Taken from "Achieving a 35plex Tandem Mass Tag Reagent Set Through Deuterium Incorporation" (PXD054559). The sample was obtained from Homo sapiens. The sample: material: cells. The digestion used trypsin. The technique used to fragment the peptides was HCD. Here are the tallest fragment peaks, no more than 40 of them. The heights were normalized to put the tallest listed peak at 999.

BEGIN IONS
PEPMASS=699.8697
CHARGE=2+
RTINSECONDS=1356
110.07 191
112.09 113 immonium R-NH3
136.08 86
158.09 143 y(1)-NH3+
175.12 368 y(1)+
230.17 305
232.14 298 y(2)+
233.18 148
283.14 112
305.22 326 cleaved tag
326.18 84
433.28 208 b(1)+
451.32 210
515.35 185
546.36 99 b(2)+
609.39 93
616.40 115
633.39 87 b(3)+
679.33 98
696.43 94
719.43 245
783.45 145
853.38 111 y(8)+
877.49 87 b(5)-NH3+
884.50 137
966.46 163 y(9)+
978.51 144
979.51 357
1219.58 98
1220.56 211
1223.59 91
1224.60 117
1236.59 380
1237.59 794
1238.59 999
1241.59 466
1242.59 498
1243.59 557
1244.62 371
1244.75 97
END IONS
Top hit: (+304.21)-QISFNGSEGR, 99%
Error: +1.8 ppm | Share of listed intensity explained: 21% | Bonds covered: 5 of 9 | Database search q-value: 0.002 | Measured neutral mass: 1397.725 Da